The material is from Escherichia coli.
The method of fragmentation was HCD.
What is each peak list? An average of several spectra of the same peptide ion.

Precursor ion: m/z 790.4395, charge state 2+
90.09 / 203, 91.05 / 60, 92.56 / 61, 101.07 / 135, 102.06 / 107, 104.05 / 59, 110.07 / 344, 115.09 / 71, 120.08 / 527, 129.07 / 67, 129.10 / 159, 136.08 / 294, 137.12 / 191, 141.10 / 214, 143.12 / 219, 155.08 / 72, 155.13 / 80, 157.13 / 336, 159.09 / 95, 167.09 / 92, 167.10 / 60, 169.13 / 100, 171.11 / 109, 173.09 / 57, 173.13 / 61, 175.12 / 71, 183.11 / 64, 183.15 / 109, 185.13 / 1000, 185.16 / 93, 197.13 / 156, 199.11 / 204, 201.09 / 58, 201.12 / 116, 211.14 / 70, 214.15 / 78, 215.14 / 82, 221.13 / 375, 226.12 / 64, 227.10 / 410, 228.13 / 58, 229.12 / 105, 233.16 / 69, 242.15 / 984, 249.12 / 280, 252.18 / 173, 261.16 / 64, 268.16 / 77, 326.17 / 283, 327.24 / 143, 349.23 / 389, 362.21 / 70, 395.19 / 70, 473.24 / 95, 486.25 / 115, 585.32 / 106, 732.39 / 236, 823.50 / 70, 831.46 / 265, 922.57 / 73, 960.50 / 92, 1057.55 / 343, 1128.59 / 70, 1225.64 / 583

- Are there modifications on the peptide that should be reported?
  Yep: a heavy SILAC label on R15.

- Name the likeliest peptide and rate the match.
  IAGLPAPEVFVTAER[+10.0083]
P(correct): 99%
Alternative assignments: none found

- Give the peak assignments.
  101.07 is int. AG-CO; 102.06 is E immonium; 120.08 is F immonium; 129.07 is int. AG; 143.12 is int. GL-CO; 155.08 is int. TA-H2O; 157.13 is a2; 171.11 is int. GL; 173.09 is int. TA; 173.13 is int. VT-CO; 183.11 is int. VT-H2O; 183.15 is int. LP-CO; 185.13 is b2; 199.11 is int. PE-CO; 201.09 is int. AE; 201.12 is int. VT; 211.14 is int. LP; 214.15 is a3; 227.10 is int. PE; 229.12 is int. EV; 242.15 is b3; 268.16 is int. GLP; 326.17 is int. PEV; 395.19 is int. PAPE; 473.24 is int. PEVF; 486.25 is y4; 585.32 is y5; 732.39 is y6; 831.46 is y7; 960.50 is y8; 1057.55 is y9; 1128.59 is y10; 1225.64 is y11

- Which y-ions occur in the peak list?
  y4, y5, y6, y7, y8, y9, y10 and y11.

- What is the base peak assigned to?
  m/z 185.13 is due to b2, that is, the first 2 residues (IA), charge 1+.

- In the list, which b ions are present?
  b2 and b3.

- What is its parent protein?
  Hexitol phosphatase A (hxpA, P77625), residues 119 to 133.